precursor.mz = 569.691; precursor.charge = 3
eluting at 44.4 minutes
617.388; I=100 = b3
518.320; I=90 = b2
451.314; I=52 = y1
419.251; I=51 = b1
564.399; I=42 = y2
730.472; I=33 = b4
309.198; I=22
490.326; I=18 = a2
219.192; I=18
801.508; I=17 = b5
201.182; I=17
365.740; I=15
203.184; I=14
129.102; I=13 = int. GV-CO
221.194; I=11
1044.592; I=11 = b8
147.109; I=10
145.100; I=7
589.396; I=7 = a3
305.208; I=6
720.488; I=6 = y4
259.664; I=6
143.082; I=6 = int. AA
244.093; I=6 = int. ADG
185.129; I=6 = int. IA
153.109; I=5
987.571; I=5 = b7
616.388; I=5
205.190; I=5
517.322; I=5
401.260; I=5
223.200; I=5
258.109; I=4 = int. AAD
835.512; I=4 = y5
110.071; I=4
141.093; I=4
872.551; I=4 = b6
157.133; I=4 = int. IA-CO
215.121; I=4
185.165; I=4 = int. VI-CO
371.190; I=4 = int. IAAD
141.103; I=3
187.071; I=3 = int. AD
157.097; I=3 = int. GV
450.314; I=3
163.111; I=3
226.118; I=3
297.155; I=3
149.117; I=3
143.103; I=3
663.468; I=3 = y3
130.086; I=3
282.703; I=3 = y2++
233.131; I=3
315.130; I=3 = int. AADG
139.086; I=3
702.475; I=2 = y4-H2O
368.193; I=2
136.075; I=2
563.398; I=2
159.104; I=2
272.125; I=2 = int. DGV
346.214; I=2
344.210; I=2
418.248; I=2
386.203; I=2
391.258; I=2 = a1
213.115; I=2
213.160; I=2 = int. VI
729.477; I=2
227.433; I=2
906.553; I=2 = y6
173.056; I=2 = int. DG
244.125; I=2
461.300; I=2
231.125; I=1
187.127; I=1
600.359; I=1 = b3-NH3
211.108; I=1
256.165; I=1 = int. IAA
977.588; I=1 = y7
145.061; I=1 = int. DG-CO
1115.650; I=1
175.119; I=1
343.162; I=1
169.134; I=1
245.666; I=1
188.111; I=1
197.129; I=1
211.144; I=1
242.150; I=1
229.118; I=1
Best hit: [+304.2054]-NVVIAADGVLK[+304.2054] (99%)
Modifications: an iTRAQ 8-plex tag on the N-terminus and an iTRAQ 8-plex tag on K11
Chemical formula: C63[13C]14H135N19[15N]2O21
Intensity explained: 68%
Bonds covered: 10 of 10

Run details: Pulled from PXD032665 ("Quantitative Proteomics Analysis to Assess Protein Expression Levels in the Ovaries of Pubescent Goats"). Sample origin: Capra hircus. Conditions of this sample: strain: Anhui white goat; material: ovary; itraq mix: prepubertal and pubertal ovaries. The enzyme used for digestion was trypsin. Spectra from Q Exactive HF.